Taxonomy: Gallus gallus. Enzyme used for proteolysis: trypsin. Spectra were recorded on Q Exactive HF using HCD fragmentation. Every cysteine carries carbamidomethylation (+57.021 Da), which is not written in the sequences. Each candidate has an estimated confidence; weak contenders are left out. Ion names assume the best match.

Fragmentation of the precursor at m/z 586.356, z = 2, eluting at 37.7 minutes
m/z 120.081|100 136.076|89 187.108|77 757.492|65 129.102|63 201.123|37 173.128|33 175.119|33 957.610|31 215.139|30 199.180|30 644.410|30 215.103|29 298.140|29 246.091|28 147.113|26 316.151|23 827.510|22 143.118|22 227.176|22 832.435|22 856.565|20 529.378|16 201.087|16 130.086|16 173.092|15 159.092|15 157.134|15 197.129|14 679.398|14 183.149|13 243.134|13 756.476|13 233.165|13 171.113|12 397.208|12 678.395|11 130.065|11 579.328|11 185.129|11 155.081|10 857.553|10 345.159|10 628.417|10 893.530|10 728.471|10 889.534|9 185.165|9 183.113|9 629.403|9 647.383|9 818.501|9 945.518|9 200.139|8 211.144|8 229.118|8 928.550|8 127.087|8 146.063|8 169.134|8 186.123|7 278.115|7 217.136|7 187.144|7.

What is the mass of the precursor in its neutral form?
1170.697 Da [(m/z − 1.00728) × 2].

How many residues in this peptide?
10 amino acid residues.

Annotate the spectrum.
y1-H2O at 129.102 | y1-NH3 at 130.086 | y1 at 147.113 | a2 at 187.108 | b2 at 215.103 | b3-H2O at 298.140 | b3 at 316.151 | b4-H2O at 397.208 | y4 at 529.378 | y5 at 644.410 | y6 at 757.492 | y7 at 856.565 | y8 at 957.610

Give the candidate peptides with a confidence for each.
DVTVLDLLRK, 99%

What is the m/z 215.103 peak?
Ion b2 is the peak at m/z 215.103: the first 2 residues (DV), charge 1+.